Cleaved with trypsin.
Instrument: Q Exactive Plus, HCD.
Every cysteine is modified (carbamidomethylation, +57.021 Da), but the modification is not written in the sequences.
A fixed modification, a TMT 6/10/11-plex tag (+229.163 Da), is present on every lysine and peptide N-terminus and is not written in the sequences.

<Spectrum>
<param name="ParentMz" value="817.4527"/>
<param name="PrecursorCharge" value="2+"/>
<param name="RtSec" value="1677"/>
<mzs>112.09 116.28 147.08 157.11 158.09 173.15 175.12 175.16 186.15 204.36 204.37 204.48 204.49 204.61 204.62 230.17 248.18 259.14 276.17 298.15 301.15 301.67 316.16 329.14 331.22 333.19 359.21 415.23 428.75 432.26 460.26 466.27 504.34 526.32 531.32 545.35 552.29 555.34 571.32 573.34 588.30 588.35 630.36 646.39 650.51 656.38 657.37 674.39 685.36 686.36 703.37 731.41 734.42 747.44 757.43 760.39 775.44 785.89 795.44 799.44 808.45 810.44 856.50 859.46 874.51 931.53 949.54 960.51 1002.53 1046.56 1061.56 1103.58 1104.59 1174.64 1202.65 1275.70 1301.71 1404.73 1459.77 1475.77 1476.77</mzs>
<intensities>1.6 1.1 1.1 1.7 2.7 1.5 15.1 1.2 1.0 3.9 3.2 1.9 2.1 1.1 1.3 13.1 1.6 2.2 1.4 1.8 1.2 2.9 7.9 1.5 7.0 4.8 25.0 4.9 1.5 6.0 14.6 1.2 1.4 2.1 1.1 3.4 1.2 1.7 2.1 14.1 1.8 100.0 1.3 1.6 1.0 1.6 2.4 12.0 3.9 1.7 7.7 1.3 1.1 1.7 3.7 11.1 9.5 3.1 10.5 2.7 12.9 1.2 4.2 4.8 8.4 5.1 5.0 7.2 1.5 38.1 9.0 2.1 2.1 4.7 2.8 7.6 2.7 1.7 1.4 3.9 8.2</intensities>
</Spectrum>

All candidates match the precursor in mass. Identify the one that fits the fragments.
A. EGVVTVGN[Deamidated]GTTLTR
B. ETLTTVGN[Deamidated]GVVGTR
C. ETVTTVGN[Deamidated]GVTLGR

B - ETLTTVGN[Deamidated]GVVGTR. Series b and y, matched ions: 5 for A, 25 for B and 7 for C.

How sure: near certain
What each peak is: immonium R-NH3 = 112.09, y1-H2O = 157.11, y1-NH3 = 158.09, y1 = 175.12, whole tag = 230.17, y2-NH3 = 259.14, y2 = 276.17, y3-NH3 = 316.16, int. VGN[Deamidated]G = 329.14, a1 = 331.22, y3 = 333.19, b1 = 359.21, y4-NH3 = 415.23, y4 = 432.26, b2 = 460.26, y5 = 531.32, a3 = 545.35, b3-H2O = 555.34, y6-NH3 = 571.32, b3 = 573.34, y6 = 588.35, a4 = 646.39, b4-H2O = 656.38, b4 = 674.39, y7-H2O = 685.36, y7 = 703.37, a5 = 747.44, b5-H2O = 757.43, y8 = 760.39, b5 = 775.44, p-H2O^2+ = 808.45, b6-H2O = 856.50, y9 = 859.46, b6 = 874.51, b7 = 931.53, y10 = 960.51, b8 = 1046.56, y11 = 1061.56, b9 = 1103.58, b9 13C = 1104.59, y12 = 1174.64, b10 = 1202.65, y13 = 1275.70, b11 = 1301.71, b13 = 1459.77